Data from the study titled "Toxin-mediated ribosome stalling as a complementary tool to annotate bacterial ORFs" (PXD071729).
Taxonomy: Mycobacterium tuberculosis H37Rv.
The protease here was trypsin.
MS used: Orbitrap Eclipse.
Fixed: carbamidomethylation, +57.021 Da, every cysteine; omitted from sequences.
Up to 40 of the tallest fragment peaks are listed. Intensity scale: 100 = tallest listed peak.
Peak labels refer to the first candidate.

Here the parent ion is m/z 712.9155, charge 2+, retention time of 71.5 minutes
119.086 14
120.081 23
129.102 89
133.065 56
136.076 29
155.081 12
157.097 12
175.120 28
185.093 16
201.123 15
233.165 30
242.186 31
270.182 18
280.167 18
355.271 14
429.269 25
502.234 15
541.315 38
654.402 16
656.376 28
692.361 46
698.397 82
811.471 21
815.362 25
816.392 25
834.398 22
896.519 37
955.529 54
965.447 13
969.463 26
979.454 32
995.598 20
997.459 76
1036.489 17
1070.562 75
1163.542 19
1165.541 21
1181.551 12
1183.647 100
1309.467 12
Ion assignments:
175.120  y1+ +R
698.397  y6+
811.471  y7+ +I
955.529  y9+ +GS
1070.562  y10+ +D
1183.647  y11+ +L
656.376  y12++ +K
242.186  b2+ +LK
355.271  b3+ +L
Call: LKLDGSIPNQLAR, secure
Mods: none
Molecular formula: C62H109N19O19
Monoisotopic mass: 1423.8147 Da
Share of listed intensity explained: 34%
Bonds covered: 7 of 12
Residues whose order the peaks leave open: G5-S6, P8-A12